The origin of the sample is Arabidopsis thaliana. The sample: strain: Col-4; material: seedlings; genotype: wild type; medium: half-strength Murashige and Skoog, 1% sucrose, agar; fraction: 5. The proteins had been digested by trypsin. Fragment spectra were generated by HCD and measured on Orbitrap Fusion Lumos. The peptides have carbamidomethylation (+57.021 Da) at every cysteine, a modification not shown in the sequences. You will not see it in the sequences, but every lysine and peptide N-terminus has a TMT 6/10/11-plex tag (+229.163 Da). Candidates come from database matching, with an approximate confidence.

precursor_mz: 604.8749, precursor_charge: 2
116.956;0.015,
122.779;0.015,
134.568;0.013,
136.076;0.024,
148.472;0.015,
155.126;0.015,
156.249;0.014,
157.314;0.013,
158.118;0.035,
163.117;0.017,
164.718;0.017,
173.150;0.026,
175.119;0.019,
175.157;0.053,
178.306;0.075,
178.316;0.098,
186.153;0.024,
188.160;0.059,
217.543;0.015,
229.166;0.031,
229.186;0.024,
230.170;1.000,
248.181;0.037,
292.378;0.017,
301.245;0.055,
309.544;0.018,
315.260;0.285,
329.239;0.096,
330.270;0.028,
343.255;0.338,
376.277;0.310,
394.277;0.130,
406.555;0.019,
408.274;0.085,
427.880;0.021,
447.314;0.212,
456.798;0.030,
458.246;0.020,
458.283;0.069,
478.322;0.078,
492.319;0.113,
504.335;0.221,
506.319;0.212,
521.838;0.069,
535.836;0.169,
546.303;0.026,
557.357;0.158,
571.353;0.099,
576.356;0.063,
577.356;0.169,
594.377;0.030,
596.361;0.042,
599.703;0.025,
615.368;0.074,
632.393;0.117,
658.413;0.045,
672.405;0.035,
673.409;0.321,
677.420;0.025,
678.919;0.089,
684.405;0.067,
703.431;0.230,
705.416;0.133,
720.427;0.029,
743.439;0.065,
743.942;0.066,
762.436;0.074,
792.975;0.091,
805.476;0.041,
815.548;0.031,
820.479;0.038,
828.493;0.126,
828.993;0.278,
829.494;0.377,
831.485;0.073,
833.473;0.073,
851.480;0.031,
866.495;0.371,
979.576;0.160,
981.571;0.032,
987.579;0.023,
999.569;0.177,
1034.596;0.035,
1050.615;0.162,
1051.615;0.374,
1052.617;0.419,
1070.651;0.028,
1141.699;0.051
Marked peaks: y1 +K at 376.277; y2 +A at 447.314; y3 +G at 504.335; y4 +Q at 632.393; y5 +A at 703.431; y6 +Y at 866.495; b1 +I at 343.255; b2 +Y at 506.319; b3 +A at 577.356; b4 +Q at 705.416; b5 +G at 762.436; b6 +A at 833.473; y4-NH3 at 615.368; a1 at 315.260; a2 at 478.322; a4 at 677.420; a6 at 805.476; p-NH3(2+) at 596.361; Imm-Y at 136.076; whole tag at 230.170
Ranking:
- IYAQGAK (99%)
Modifications: only the fixed ones
Explained intensity: 44%
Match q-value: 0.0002
Precursor neutral mass: 1207.735 Da
Looks chimeric with: VEKPASAPEAK/3 at m/z 605.37, with b2 at 458.283; y3 at 576.356; y4 at 673.409; y6 at 831.485; y8 at 999.569; b7 at 1141.699